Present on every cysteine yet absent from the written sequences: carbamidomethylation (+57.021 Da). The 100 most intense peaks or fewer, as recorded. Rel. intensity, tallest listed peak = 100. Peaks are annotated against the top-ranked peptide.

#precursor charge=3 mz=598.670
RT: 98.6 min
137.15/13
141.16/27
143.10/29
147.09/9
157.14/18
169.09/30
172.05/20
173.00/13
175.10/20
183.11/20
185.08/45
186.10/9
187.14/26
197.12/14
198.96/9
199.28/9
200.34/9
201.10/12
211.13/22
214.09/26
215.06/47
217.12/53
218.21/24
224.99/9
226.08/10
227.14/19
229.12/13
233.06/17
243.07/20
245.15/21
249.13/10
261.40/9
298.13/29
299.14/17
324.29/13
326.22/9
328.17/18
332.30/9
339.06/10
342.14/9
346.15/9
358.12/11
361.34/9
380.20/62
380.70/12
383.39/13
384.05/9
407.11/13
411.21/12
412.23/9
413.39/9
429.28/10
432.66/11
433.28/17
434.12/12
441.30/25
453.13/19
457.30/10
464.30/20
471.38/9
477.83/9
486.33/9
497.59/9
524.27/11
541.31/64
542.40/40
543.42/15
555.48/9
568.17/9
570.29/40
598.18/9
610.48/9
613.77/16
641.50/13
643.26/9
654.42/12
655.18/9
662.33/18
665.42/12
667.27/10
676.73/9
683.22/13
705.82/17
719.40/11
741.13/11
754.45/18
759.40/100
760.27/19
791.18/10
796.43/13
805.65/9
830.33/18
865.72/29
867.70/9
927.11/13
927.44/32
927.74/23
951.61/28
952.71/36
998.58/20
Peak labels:
| m/z | ion |
|---|---|
| 147.09 | y1 |
| 662.33 | y8 |
| 759.40 | y9 |
| 380.20 | y9++ |
| 927.44 | y11 |
| 464.30 | y11++ |
| 998.58 | y12 |
| 243.07 | b2 |
| 570.29 | b5 |
| 796.43 | b7 |
| 610.48 | b12++ |
| 201.10 | y2-NH3 |
| 665.42 | b6-H2O |
| 215.06 | a2 |
| 760.27 | y9 iso1 |
Plausible peptides: {"EILDVILAPAPSGGSGVAK": "99%"}
Calculated mass: 1792.9935 Da | Backbone bonds with an ion: 8 of 18 | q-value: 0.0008 | Source protein: NAD(P) transhydrogenase, mitochondrial (AB1Y20_001722, A0AB34K939) | Protein positions: 894-912

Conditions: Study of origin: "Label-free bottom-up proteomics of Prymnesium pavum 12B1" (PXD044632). The biological material was derived from Prymnesium parvum. Recorded for this sample: strain: 12B1; material: lyophilized cell pellet; extract: tryptic peptides (urea/SDS lysate). The digesting enzyme was trypsin. Instrument used: Orbitrap Fusion. Fragmentation used: HCD. Fragments were measured at unit resolution, so match them within 0.5 m/z.